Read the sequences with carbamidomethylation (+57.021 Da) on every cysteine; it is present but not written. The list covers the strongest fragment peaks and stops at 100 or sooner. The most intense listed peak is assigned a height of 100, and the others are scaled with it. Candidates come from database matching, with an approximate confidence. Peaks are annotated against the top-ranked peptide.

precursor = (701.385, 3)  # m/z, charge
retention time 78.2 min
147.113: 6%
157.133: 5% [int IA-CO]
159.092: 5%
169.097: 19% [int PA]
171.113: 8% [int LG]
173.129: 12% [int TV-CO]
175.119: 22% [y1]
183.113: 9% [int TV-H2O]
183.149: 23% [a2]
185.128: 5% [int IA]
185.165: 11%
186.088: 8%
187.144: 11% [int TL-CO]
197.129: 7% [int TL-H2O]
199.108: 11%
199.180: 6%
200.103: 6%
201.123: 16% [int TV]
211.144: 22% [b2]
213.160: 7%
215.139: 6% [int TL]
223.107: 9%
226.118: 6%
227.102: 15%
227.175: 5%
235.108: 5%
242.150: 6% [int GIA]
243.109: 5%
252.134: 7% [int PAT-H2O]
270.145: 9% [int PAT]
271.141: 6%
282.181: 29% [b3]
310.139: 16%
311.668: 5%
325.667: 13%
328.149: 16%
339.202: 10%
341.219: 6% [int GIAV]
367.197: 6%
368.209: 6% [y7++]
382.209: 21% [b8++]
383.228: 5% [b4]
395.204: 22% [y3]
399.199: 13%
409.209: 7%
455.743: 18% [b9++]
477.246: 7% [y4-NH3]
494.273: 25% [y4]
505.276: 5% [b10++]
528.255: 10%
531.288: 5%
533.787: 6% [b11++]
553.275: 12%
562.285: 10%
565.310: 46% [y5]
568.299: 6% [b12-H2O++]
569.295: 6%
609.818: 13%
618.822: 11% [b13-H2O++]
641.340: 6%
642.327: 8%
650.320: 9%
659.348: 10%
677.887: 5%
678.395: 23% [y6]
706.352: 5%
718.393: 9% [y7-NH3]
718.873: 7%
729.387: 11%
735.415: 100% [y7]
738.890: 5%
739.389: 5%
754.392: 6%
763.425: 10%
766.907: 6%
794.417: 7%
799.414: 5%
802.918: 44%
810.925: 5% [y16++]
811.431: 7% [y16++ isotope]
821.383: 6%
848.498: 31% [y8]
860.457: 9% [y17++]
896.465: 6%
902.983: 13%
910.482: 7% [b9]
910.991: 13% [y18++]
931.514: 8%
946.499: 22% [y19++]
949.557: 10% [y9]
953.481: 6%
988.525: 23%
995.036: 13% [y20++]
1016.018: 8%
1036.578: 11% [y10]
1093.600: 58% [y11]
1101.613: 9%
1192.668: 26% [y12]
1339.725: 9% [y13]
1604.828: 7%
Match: LPATVGSHFVGSTLGIAVGYR
P(correct): 0.99
Molecular formula: C96H152N26O27
Calculated mass: 2101.1320 Da
Cleavages seen: 17 of 20
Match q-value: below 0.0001
From protein: Lipoprotein (MXAN_3957, Q1D5D6)
Residues: 231-251
Species: Myxococcus xanthus
Precursor neutral mass: 2101.133 Da
Order not shown by the fragments: G6-H8, G19-Y20

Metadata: Organism: Myxococcus xanthus DK 1622. Recorded for this sample: strain: DK1622 derivative. The digestion used trypsin. Source instrument: Q Exactive.